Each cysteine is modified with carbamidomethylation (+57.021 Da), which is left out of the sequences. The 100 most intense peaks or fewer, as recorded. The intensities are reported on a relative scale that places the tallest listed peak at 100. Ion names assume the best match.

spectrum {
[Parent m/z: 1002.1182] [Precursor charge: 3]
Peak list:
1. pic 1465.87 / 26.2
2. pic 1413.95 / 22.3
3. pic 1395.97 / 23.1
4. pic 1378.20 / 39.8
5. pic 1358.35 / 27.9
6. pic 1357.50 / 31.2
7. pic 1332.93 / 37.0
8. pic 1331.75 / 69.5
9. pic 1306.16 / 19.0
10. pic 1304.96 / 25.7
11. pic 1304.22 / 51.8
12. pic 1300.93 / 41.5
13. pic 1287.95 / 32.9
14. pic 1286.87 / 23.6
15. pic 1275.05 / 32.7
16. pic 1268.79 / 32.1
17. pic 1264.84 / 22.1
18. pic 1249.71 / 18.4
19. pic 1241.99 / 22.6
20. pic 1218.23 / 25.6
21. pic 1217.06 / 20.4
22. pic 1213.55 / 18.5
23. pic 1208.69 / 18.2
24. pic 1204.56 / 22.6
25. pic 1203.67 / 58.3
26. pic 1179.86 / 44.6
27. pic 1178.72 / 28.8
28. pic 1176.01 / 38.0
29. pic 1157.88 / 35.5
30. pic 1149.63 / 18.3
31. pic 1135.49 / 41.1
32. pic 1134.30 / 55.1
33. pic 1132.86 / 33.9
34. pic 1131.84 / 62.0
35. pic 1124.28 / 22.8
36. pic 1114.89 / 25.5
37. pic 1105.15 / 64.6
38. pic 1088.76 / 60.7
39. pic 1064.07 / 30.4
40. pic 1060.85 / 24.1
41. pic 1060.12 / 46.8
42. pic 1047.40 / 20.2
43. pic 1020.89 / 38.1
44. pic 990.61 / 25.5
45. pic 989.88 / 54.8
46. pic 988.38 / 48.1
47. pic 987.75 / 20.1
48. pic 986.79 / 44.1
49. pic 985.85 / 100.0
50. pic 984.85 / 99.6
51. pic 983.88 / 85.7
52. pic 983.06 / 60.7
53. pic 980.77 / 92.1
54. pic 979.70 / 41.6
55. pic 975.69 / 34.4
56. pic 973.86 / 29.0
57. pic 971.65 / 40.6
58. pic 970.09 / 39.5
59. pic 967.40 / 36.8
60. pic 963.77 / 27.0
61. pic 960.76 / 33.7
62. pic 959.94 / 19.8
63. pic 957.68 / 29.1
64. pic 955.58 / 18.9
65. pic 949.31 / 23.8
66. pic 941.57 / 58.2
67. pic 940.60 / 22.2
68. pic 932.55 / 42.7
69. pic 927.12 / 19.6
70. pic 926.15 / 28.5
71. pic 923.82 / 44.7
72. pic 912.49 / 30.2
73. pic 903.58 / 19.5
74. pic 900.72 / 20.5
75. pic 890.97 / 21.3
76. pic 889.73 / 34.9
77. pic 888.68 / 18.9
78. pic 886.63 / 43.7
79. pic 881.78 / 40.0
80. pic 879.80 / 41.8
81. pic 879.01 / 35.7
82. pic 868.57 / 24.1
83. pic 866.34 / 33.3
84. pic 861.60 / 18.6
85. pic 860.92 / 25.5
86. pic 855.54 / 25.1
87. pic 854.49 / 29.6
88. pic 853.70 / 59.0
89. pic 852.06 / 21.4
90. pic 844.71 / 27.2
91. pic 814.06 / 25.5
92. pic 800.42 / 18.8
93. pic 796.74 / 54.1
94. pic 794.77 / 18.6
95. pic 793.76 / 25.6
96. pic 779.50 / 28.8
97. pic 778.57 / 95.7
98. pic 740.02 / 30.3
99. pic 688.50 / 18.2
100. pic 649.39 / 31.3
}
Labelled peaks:
649.39: y5
778.57: y6 +E
941.57: y7 +Y
1088.76: y8 +F
1203.67: y9 +D
1331.75: y11 +GA
796.74: y13^2 +LM[Oxidation]
888.68: y15^2 +AL
1060.12: y18^2 +VED
886.63: b8
1413.95: b13
866.34: b16^2 +LM[Oxidation]G
1178.72: b21^2
1286.87: b23^2 +TD
868.57: b8-H2O
957.68: a9
779.50: y6+i
1204.56: y9+i
1332.93: y11+i
Candidates:
* SWIAEDALVEDALLM[Oxidation]GADFYETDEER | 0.99
Mods: oxidation on M15 | Molecular formula: C131H194N30O49S | Explained intensity: 22% | Cleavages seen: 11 of 25 | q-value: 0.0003 | Organism: Selaginella moellendorffii

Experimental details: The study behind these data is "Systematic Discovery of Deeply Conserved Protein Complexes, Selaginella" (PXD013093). Species: Selaginella moellendorffii. Recorded for this sample: run type: fraction series; material: green tissue; extract: native protein extract, size exclusion chromatography; fraction: SEC fraction 30. The proteins had been digested by trypsin. Note that the instrument was Orbitrap Fusion Lumos. Expect fragment mass errors of up to 0.5 m/z.